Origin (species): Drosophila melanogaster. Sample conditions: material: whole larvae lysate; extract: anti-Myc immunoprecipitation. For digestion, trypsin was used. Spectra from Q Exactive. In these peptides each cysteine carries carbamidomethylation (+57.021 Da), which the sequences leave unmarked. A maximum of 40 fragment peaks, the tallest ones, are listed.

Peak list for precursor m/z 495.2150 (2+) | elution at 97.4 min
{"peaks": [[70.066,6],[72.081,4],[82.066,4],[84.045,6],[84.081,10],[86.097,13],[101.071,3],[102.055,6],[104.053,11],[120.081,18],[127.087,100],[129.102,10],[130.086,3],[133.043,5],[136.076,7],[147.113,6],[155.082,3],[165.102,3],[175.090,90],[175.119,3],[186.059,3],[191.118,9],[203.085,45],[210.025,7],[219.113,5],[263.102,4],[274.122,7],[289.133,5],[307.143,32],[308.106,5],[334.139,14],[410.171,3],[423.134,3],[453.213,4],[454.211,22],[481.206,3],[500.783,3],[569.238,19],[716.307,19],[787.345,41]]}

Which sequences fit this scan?
  AMAFDFCK (0.99)

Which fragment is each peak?
imm K-NH3 at 84.081, imm M at 104.053, imm F at 120.081, y1-H2O at 129.102, y1-NH3 at 130.086, imm C(cam) at 133.043, y1 at 147.113, a2 at 175.090, int(AF-CO) at 191.118, b2 at 203.085, int(AF) at 219.113, int(FD) at 263.102, b3 at 274.122, y2-H2O at 289.133, y2 at 307.143, int(FC) at 308.106, int(AFD) at 334.139, int(FDF) at 410.171, int(DFC) at 423.134, y3 at 454.211, int(AFDF) at 481.206, y4 at 569.238, y5 at 716.307, y6 at 787.345

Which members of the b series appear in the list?
b2 and b3.

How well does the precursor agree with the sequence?
The error is +0.8 ppm, given a calculated m/z of 495.2146.

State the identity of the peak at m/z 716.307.
The peak at m/z 716.307 is the ion y5, which here means the last 5 residues (FDFCK), charge 1+.